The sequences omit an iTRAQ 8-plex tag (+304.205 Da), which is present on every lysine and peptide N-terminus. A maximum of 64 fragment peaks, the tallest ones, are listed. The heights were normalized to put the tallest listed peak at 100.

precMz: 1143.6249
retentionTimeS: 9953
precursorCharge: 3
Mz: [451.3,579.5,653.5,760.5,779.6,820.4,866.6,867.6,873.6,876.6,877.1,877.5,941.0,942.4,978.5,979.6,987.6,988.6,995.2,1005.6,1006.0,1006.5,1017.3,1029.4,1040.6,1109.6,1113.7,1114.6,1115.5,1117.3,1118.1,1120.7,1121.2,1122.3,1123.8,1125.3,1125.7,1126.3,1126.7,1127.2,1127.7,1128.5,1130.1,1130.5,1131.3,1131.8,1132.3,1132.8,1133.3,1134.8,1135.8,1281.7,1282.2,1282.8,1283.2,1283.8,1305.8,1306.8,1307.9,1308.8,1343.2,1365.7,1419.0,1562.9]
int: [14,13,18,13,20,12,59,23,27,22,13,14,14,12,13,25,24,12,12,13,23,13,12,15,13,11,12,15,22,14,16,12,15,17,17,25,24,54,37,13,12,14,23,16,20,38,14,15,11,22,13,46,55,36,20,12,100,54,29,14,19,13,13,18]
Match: NLEVLN[+0.9840]FFNNQIEELPTQISSLQK at M+1
How sure: 35%
Other possibilities: NLEVLN[+0.9840]FFNN[+0.9840]QIEELPTQISSLQK - 10%; NLEVLN[+0.9840]FFNNQ[+0.9840]IEELPTQISSLQK - 10%; NLEVLNFFN[+0.9840]N[+0.9840]QIEELPTQISSLQK - 5%
Observed mass: 3427.853 Da (M+1 peak)
Assignments for the leading candidate:
y1+ 451.3
y2+ 579.5
y9++ 653.5
b4+ 760.5
y4+ 779.6
y5+ 866.6
y5+ 13C 867.6
b5+ 873.6
b12++ 876.6
b13++ 941.0
y6+ 979.6
b14++ 1005.6
b19++ 1281.7
y9+ 1305.8
y9+ 13C 1306.8
y10+ 1419.0

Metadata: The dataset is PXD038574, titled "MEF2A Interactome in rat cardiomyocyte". This sample is of Rattus norvegicus origin. Recorded for this sample: strain: Sprague Dawley; material: primary neonatal cardiomyocytes; treatment: anti-Flag immunoprecipitation; medium: DMEM/F12 with 10% fetal bovine serum; mixed conditions: 3 Flag-MEF2A transfected and 3 non-transfected control IPs. The peptides result from digestion with trypsin. Fragment spectra were generated by CID and measured on Orbitrap Fusion. Low-resolution MS/MS; allow 0.5 m/z on fragment masses.